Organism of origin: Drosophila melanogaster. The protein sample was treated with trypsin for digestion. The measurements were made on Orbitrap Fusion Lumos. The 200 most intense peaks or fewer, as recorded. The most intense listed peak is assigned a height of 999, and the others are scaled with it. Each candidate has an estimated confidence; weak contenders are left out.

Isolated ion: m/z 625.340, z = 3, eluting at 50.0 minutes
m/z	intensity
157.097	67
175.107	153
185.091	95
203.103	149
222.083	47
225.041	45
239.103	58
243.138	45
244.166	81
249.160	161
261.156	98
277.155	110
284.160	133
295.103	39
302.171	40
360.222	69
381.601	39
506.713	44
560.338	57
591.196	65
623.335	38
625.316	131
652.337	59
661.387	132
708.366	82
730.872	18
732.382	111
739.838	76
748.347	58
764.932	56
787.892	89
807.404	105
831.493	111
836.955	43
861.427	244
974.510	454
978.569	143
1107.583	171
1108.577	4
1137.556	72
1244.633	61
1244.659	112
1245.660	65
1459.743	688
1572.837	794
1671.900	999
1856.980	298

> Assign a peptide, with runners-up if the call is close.
  TTVISQHEFGITSLVNK (confidence 99%)

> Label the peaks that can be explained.
175.107 a2 | 185.091 b2-H2O | 203.103 b2 | 261.156 y2 | 284.160 b3-H2O | 302.171 b3 | 360.222 y3 | 560.338 y5 | 661.387 y6 | 831.493 y8 | 978.569 y9 | 1244.659 y11 | 1245.660 y11 isotope | 1459.743 y13 | 1572.837 y14 | 1671.900 y15

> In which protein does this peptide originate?
RNA-binding protein Unr (Unr, B7Z0E2), residues 877 to 893; it is shared, with other genes numbering 1.

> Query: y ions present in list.
y2, y3, y5, y6, y8, y9, y11, y13, y14 and y15.

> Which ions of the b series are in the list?
b2 and b3.